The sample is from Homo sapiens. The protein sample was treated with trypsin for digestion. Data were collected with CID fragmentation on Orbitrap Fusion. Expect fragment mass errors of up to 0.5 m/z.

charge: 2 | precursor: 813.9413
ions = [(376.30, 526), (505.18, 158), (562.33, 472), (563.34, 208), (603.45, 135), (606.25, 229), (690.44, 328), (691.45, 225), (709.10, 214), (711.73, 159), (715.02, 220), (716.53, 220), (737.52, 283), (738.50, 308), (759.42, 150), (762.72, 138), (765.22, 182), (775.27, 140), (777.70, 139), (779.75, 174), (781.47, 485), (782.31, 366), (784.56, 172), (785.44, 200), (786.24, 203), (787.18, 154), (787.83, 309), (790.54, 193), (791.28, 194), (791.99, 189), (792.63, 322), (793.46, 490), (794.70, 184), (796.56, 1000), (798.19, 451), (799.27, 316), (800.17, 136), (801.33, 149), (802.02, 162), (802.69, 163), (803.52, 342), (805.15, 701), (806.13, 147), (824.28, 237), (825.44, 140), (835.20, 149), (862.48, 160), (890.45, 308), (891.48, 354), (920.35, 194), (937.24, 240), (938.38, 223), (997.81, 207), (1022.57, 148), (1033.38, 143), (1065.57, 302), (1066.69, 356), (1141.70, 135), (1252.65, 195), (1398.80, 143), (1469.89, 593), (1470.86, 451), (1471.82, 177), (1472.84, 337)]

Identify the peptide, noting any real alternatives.
#1 (+229.16)-GSMTMSIQWK(+229.16) | secure, 99%

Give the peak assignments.
805.15 → precursor-H2O^2
376.30 → y1
562.33 → y2
803.52 → y4
690.44 → y3
890.45 → y5
1065.57 → b8
824.28 → b6
606.25 → b4
563.34 → y2 isotope
785.44 → y4-H2O
505.18 → b3
825.44 → b6 isotope

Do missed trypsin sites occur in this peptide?
Count: 0.

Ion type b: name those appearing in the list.
b3, b4, b6 and b8.

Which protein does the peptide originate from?
Monofunctional C1-tetrahydrofolate synthase, mitochondrial (MTHFD1L, Q6UB35), residues 244 to 253.